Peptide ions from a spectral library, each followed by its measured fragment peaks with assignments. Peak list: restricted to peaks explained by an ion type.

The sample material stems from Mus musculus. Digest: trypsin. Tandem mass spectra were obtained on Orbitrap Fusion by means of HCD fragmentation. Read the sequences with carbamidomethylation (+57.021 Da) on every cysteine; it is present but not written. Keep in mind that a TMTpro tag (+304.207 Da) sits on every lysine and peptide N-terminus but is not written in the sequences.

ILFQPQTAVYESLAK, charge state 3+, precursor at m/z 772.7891
{806.515, 100%} = b4;{522.362, 50%} = y2;{451.324, 34%} = y1;
{309.158, 33%} = PQT-H2O internal;{678.456, 23%} = b3;{531.387, 20%} = b2;
{418.302, 16%} = b1;{226.120, 15%} = QP internal;{722.478, 12%} = y4;
{327.168, 11%} = PQT internal;{1014.588, 10%} = y6;{635.446, 8%} = y3;
{136.077, 8%} = immonium Y;{120.081, 7%} = immonium F;{305.217, 6%} = tag ion;
{851.521, 6%} = y5;{778.519, 5%} = a4;{293.115, 5%} = YE internal;
{390.307, 4%} = a1;{398.206, 4%} = PQTA internal;{1031.627, 4%} = b6;
{263.140, 3%} = VY internal
Posterior probability: 0.99